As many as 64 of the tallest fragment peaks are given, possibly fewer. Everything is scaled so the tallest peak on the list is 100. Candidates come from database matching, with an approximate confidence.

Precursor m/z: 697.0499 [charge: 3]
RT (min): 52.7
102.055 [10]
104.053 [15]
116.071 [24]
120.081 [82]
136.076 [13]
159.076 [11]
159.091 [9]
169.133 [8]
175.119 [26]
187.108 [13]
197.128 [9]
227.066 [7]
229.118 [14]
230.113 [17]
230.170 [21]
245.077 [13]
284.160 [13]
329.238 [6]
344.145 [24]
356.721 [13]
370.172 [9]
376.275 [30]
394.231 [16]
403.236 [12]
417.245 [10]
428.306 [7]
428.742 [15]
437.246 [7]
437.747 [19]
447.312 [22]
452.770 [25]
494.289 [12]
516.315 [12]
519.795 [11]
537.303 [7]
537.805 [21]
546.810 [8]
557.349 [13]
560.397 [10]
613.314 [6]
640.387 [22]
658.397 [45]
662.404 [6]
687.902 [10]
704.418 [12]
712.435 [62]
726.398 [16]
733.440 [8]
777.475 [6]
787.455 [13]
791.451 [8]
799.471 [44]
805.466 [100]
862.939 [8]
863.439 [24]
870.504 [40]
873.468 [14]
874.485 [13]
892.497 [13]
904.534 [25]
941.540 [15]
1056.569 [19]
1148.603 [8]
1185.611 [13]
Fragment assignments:
| m/z | ion |
|---|---|
| 102.055 | Imm-E |
| 120.081 | Imm-F |
| 159.076 | internal AS |
| 169.133 | internal PV-CO |
| 175.119 | y1 |
| 197.128 | internal PV |
| 227.066 | internal ED-H2O |
| 229.118 | internal VE |
| 230.113 | internal AAS |
| 230.170 | whole tag |
| 245.077 | internal ED |
| 284.160 | internal SPV |
| 329.238 | b1 |
| 344.145 | internal VED |
| 356.721 | y6^2+ |
| 417.245 | y3 |
| 428.306 | b2 |
| 516.315 | y4 |
| 557.349 | b3 |
| 640.387 | b4-H2O |
| 658.397 | b4 |
| 712.435 | y6 |
| 777.475 | a5 |
| 787.455 | b5-H2O |
| 799.471 | y7 |
| 805.466 | b5 |
| 870.504 | y8 |
| 904.534 | b6 |
| 941.540 | y9 |
| 1056.569 | y10 |
| 1148.603 | b8 |
| 1185.611 | y11 |
Potential peptides:
1. [TMT6plex]-VVETFVEDAASPVVLER | 99%
Precursor mass error: -1.3 ppm | Explained intensity: 63% | Cleavages seen: 14 of 16 | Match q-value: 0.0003 | Termini: one end was not made by the enzyme | Stretches of unproven order: P12-V13, L15-E16

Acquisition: The sample was prepared from Oceanidesulfovibrio marinus. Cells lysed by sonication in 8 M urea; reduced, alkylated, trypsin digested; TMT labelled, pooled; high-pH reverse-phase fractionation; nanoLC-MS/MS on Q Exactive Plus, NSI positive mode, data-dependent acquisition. Protein cleavage by trypsin. The spectra come from Q Exactive Plus, and fragmentation was by HCD.